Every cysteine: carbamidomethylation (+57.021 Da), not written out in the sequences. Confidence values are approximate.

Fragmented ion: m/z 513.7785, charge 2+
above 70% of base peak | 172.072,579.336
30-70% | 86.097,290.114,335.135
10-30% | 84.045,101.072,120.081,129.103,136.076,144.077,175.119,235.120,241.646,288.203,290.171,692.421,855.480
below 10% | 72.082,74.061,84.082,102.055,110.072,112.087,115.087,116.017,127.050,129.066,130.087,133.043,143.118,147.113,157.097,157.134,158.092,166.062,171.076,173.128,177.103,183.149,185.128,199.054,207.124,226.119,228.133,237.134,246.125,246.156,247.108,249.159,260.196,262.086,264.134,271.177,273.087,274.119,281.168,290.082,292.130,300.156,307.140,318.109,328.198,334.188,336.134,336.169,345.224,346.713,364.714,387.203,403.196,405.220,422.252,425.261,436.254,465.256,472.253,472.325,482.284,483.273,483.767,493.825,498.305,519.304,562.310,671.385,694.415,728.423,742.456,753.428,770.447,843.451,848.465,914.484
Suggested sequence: (+43.01)-QYLPHVAR, probability 99%
Mods: carbamylation on the N-terminus
Molecular formula: C46H71N15O12
Theoretical neutral mass: 1025.5407 Da
Cleavages seen: 7 of 7
From protein: Surfeit locus protein 4 (SURF4, O15260)
Residues: 23-30
Protein's organism: Homo sapiens
Marked peaks: y1 at 175.119, y2 at 246.156, y3 at 345.224, y4 at 482.284, y4++ at 241.646, y5 at 579.336, y5++ at 290.171, y6 at 692.421, y6++ at 346.713, y7 at 855.480, b1 at 172.072, b2 at 335.135, y1-NH3 at 158.092, y3-NH3 at 328.198, y4-NH3 at 465.256, y5-NH3 at 562.310, b2-NH3 at 318.109, a1 at 144.077, a2 at 307.140, internal PH-CO at 207.124, internal PH at 235.120, internal HV at 237.134, internal PHV at 334.188, Imm-V at 72.082, Imm-Q-NH3 at 84.045, Imm-L/I at 86.097, Imm-Q at 101.072, Imm-H at 110.072, Imm-R-NH3 at 112.087, Imm-Y at 136.076

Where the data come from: Species: Homo sapiens. Experimental condition: material: lung tissue; clinical group: lung squamous cell carcinoma tumor; method: label-free LC-MS/MS, Q Exactive, basic reversed-phase fractionation; fraction: bRPLC fraction 01. Protease used: trypsin. Fragmentation by HCD.